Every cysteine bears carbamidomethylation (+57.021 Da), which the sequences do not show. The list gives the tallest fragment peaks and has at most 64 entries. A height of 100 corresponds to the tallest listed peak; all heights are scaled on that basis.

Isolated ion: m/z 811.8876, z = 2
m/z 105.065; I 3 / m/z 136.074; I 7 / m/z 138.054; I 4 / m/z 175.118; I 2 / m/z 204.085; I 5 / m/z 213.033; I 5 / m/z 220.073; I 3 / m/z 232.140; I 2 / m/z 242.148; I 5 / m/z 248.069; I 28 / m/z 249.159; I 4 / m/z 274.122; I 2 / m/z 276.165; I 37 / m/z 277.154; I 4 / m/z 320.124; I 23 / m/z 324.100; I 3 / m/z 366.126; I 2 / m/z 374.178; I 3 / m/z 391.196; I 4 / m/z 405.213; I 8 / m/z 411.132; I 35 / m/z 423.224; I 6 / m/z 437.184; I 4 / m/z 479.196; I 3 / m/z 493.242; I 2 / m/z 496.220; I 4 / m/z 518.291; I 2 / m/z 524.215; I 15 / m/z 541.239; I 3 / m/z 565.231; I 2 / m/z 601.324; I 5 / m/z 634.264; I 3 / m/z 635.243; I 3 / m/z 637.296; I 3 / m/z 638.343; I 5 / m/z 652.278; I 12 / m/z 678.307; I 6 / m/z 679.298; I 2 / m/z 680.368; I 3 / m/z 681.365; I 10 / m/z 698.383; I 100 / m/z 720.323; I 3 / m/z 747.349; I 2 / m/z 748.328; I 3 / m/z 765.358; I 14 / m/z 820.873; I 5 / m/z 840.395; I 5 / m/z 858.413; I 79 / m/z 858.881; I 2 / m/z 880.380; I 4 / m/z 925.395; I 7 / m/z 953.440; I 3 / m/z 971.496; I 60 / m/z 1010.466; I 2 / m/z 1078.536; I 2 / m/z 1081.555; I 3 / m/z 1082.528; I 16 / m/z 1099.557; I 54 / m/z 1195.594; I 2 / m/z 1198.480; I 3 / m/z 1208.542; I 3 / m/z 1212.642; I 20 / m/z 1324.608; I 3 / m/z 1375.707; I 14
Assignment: SCYLQLCPPLDTR (prob. 0.99)
Modified residues: only the fixed ones | Share of listed intensity explained: 85% | Bond coverage: 10 of 12 | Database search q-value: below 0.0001
What each peak is:
m/z 105.065; I 3; assignment none / m/z 136.074; I 7; assignment immonium Y / m/z 138.054; I 4; assignment none / m/z 175.118; I 2; assignment y1 / m/z 204.085; I 5; assignment none / m/z 213.033; I 5; assignment none / m/z 220.073; I 3; assignment a2 / m/z 232.140; I 2; assignment none / m/z 242.148; I 5; assignment int. LQ / m/z 248.069; I 28; assignment b2 / m/z 249.159; I 4; assignment int. YL-CO / m/z 274.122; I 2; assignment int. LC / m/z 276.165; I 37; assignment y2 / m/z 277.154; I 4; assignment int. YL / m/z 320.124; I 23; assignment none / m/z 324.100; I 3; assignment int. CY / m/z 366.126; I 2; assignment none / m/z 374.178; I 3; assignment none / m/z 391.196; I 4; assignment y3 / m/z 405.213; I 8; assignment int. YLQ / m/z 411.132; I 35; assignment b3 / m/z 423.224; I 6; assignment int. PPLD / m/z 437.184; I 4; assignment int. CYL / m/z 479.196; I 3; assignment none / m/z 493.242; I 2; assignment none / m/z 496.220; I 4; assignment a4 / m/z 518.291; I 2; assignment none / m/z 524.215; I 15; assignment b4 / m/z 541.239; I 3; assignment none / m/z 565.231; I 2; assignment none / m/z 601.324; I 5; assignment y5 / m/z 634.264; I 3; assignment b5-H2O / m/z 635.243; I 3; assignment b5-NH3 / m/z 637.296; I 3; assignment none / m/z 638.343; I 5; assignment none / m/z 652.278; I 12; assignment b5 / m/z 678.307; I 6; assignment none / m/z 679.298; I 2; assignment none / m/z 680.368; I 3; assignment y6-H2O / m/z 681.365; I 10; assignment y6-NH3 / m/z 698.383; I 100; assignment y6 / m/z 720.323; I 3; assignment none / m/z 747.349; I 2; assignment b6-H2O / m/z 748.328; I 3; assignment b6-NH3 / m/z 765.358; I 14; assignment b6 / m/z 820.873; I 5; assignment none / m/z 840.395; I 5; assignment y7-H2O / m/z 858.413; I 79; assignment y7 / m/z 858.881; I 2; assignment none / m/z 880.380; I 4; assignment none / m/z 925.395; I 7; assignment b7 / m/z 953.440; I 3; assignment none / m/z 971.496; I 60; assignment y8 / m/z 1010.466; I 2; assignment none / m/z 1078.536; I 2; assignment none / m/z 1081.555; I 3; assignment y9-H2O / m/z 1082.528; I 16; assignment y9-NH3 / m/z 1099.557; I 54; assignment y9 / m/z 1195.594; I 2; assignment y10-NH3 / m/z 1198.480; I 3; assignment none / m/z 1208.542; I 3; assignment none / m/z 1212.642; I 20; assignment y10 / m/z 1324.608; I 3; assignment none / m/z 1375.707; I 14; assignment y11

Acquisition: The sample under study is from Sus scrofa domesticus. Recorded for this sample: material: spermatozoa. Digest: trypsin. Tandem mass spectra were obtained on TripleTOF 5600.